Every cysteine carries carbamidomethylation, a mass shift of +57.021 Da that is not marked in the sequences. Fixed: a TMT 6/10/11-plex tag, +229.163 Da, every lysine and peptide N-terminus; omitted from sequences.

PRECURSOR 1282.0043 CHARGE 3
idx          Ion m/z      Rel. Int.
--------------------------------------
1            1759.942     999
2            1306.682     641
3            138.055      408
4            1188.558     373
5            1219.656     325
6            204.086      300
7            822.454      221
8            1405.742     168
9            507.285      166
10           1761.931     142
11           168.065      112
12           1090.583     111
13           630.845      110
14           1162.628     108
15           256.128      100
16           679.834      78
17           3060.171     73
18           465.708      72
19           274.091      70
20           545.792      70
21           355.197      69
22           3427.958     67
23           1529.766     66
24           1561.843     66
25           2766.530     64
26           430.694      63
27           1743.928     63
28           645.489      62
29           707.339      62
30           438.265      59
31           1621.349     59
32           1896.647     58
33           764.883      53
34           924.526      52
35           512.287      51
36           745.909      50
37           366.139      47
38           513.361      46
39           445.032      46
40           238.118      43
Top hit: AHS[Phospho]SPASLQLGAVSPGTLTPTGVVSGPAATPTAQHLR
Posterior probability: 0.45
Also possible: AHSS[Phospho]PASLQLGAVSPGTLTPTGVVSGPAATPTAQHLR, 0.40; AHSSPAS[Phospho]LQLGAVSPGTLTPTGVVSGPAATPTAQHLR, 0.05
Too few site-determining ions to place the modification firmly.
Protein: Transcriptional coactivator YAP1 (YAP1, P46937) | Measured neutral mass: 3842.991 Da
Marked peaks for the leading candidate:
238.118,internal SPA-H2O
256.128,internal SPA
355.197,internal AVSP
430.694,b6++
438.265,b2+
507.285,b3-H3PO4+
545.792,b9-H3PO4++
630.845,b11-H3PO4++
679.834,b11++
764.883,b13++
822.454,y7+
1090.583,b9-H3PO4+
1162.628,y11+
1188.558,b9+
1219.656,y12+
1306.682,y13+
1405.742,y14+
1561.843,y16+
1759.942,y18+

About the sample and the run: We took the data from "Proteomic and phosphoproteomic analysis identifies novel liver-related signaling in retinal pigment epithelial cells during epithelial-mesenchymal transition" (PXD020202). Material from Homo sapiens was analysed. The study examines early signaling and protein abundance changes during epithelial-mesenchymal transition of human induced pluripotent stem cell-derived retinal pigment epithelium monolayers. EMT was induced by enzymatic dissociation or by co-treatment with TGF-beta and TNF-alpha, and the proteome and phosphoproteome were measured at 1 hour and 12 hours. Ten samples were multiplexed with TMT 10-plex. Recorded for this sample: strain: hiPSC-derived retinal pigment epithelium (from IMR-90 fibroblast iPSCs); material: cells. Digestion was done with trypsin. The instrument used was Q Exactive. Peaks come from MaxQuant's processed lists, in which most multiply charged fragments are given as 1+.